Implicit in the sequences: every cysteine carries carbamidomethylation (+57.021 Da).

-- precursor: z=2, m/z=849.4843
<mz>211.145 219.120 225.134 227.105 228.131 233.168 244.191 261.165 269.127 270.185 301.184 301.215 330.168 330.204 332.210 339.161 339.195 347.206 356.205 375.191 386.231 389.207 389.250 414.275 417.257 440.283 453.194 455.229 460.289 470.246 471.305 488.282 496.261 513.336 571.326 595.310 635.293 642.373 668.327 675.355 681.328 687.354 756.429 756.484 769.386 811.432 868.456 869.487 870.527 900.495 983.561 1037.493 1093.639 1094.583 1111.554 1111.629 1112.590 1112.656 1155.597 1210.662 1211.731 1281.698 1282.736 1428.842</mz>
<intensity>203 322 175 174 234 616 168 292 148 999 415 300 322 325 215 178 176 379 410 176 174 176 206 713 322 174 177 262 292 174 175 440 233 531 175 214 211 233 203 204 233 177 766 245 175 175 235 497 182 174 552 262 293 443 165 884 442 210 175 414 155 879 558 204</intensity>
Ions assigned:
b3: 270.185
y10: 1111.629
y12: 1281.698
y7: 756.429
y4: 414.275
y9: 983.561
y5: 513.336
y8: 869.487
y10-NH3: 1094.583
b5: 488.282
y3: 301.184
y11: 1210.662
b4: 417.257
y10-H2O: 1093.639
a5: 460.289
int VQ: 228.131
y6: 642.373
a4: 389.250
y13: 1428.842
b8-H2O: 811.432
What it could be:
* GVLFAVQNINEVLGPK 99%
Mods: none
Elemental formula: C78H128N20O22
Calculated mass: 1696.9512 Da
Error: +1.7 ppm
Bond coverage: 11 of 15
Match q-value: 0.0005
Protein: phosphopyruvate hydratase (COLO4_08659, A0A1R3KEY6)
Species: Corchorus olitorius
Order not fixed by the main ion series: G1-L3, G14-K16

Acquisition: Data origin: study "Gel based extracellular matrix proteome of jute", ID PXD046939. Source species: Corchorus olitorius. Seedling ECM isolated by grinding, washing, CaCl2 extraction, filtration, concentration and dialysis; 1-D SDS-PAGE, Coomassie staining, in-gel trypsin digestion of bands; Eksigent nanoLC C18 on TripleTOF 6600, positive IDA mode. Proteins were proteolysed with trypsin. Instrument = TripleTOF 6600.